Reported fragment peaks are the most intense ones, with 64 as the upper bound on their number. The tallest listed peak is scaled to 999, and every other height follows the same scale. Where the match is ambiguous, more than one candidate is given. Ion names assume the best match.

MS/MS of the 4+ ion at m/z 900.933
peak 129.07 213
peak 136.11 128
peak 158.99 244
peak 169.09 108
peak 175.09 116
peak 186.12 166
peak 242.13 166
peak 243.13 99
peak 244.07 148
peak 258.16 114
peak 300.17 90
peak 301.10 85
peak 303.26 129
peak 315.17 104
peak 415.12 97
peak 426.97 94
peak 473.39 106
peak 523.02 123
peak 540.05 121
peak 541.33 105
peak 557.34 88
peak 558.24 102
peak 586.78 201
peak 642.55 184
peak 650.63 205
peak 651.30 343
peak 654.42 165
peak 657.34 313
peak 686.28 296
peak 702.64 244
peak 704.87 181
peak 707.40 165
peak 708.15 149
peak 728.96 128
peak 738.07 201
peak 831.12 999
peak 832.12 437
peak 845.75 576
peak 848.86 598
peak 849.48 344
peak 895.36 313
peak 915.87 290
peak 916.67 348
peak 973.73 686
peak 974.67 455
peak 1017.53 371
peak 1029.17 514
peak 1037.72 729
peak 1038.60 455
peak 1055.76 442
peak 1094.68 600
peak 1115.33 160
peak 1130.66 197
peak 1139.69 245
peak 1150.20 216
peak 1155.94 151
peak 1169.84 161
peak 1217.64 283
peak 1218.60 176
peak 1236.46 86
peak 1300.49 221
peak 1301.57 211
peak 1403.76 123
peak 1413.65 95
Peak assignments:
158.99  imm W
169.09  b2-17
175.09  y1
186.12  b2
300.17  b4
303.26  y2
415.12  y3-17
558.24  b6
657.34  y5
686.28  b7
707.40  b14(2+)
738.07  y13(2+)
831.12  y15(2+)
915.87  y17(2+) or y25(3+)
973.73  y18(2+)
1017.53  y9
1037.72  y19(2+)
1130.66  y10
1217.64  y11
1218.60  y11 isotope
1300.49  b13
1301.57  b13 isotope
1403.76  y12
1413.65  b14
Possible peptides:
* GQGGEEKAVEEGELLQDAVGEAWSLGSSEPKEQR via the M+1 peak (confidence 0.85)
Share of listed intensity explained: 40%
Protein: Nestin (Nes, Q6P5H2)
Precursor neutral mass: 3599.703 Da (M+1 peak)
Order not shown by the fragments: G1-Q2, A8-E13, D17-V19, G20-E21, G26-E29, P30-E32

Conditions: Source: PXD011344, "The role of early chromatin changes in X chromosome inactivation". Sample source (organism): Mus musculus. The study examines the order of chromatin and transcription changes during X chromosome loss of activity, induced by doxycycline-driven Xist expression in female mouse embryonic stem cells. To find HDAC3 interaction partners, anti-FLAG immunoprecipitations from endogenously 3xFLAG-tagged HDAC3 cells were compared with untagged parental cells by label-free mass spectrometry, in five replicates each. Peptides were produced with trypsin as the protease. Instrument used: Orbitrap Fusion. Fragmentation used: HCD. Fragments were measured at unit resolution, so match them within 0.5 m/z.